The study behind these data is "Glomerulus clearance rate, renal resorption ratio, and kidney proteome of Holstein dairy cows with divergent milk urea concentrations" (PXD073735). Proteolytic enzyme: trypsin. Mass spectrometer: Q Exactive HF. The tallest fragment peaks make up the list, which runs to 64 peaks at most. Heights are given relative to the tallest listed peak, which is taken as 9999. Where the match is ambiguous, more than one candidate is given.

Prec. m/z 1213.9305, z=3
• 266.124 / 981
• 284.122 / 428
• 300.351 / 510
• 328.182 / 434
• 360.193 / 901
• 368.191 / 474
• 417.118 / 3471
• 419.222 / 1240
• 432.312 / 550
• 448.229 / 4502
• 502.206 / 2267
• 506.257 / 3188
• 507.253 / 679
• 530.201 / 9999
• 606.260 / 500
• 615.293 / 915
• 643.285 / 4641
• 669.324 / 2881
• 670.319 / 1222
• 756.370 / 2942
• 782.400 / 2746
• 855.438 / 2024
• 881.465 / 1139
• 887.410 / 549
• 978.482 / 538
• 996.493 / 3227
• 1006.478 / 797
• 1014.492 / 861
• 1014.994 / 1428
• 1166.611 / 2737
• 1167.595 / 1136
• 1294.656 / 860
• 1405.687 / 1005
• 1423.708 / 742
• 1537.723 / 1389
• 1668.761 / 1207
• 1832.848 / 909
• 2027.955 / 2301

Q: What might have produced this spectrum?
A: HQC[+47.9847]LLLVDSVASLGGAPVYMDQQGIDVLYSGSQK (fairly confident)

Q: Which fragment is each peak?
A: {"266.12": "b2", "360.19": "int. PVY", "417.12": "b3", "419.22": "y4", "502.21": "a4", "506.26": "y5", "530.20": "b4", "606.26": "int. PVYMD", "615.29": "a5", "643.29": "b5", "669.32": "y6", "756.37": "b6", "782.40": "y7", "855.44": "b7", "881.47": "y8", "978.48": "y9-H2O", "996.49": "y9", "1014.49": "y18^2", "1014.99": "y18^2 isotope", "1166.61": "y11", "1294.66": "y12", "1405.69": "y13-NH3", "1537.72": "y14", "1668.76": "y15", "2027.96": "y18"}

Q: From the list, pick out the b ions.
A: b2, b3, b4, b5, b6 and b7.

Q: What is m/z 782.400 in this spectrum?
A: m/z 782.400 is assigned as y7, that is, the last 7 residues (LYSGSQK), charge 1+.

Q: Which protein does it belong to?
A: Alanine--glyoxylate aminotransferase (AGXT, A7MBF1), residues 198 to 231.

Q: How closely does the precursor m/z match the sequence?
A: We calculate m/z 1213.9272, so the error is +2.8 ppm.